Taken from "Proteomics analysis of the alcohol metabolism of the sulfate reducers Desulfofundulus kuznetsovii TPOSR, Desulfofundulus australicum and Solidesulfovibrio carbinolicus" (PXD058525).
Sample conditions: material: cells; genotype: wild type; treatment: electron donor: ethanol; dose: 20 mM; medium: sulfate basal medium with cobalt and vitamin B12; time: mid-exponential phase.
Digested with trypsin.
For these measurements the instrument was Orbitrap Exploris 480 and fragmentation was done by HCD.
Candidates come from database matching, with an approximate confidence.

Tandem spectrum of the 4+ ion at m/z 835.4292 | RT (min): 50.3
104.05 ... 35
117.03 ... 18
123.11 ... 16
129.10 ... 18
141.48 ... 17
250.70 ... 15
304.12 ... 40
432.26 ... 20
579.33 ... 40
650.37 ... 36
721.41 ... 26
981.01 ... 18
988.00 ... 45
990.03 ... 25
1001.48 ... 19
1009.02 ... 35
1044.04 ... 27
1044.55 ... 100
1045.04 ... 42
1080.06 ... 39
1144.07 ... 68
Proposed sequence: AAYHPEAITVVAAGALDHDALAEMAEAAFGSLR
Est. probability: 60%
Next best: n/a
Observed mass: 3337.688 Da
Fragment assignments:
104.05  immonium M
432.26  y4
579.33  y5
650.37  y6
721.41  y7
1044.04  b21++
1144.07  b23++